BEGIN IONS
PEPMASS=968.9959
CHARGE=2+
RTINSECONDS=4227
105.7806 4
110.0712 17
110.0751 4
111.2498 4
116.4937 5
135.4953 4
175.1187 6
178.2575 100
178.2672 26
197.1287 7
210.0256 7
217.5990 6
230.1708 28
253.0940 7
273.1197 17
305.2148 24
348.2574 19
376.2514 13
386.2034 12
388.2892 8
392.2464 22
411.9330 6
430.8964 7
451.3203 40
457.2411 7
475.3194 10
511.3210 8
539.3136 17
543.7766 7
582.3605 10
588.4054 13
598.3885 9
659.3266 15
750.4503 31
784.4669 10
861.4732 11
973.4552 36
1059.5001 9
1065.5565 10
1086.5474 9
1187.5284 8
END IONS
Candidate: (+304.21)-SFPC(+57.02)FDEPAMK(+304.21)
Posterior probability: 99%
Mods: a TMTpro tag on the N-terminus, carbamidomethylation on C4 and a TMTpro tag on K11
Elemental formula: C75[13C]14H135N15[15N]4O24S2
Matched intensity: 26%
Backbone bonds with an ion: 5 of 10
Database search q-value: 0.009
From protein: Aminopeptidase N (Anpep, P97449)
Organism: Mus musculus
Labelled peaks: cleaved tag at 305.2148, b(1) at 392.2464, y(1) at 451.3203, a(2) at 511.3210, b(2) at 539.3136, y(2) at 582.3605, y(4) at 750.4503, b(7) at 1187.5284

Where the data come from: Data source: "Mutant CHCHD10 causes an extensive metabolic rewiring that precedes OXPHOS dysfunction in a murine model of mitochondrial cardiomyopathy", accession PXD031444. Source species: Mus musculus. Digest: trypsin. Instrument: Orbitrap Fusion Lumos; fragmentation: HCD.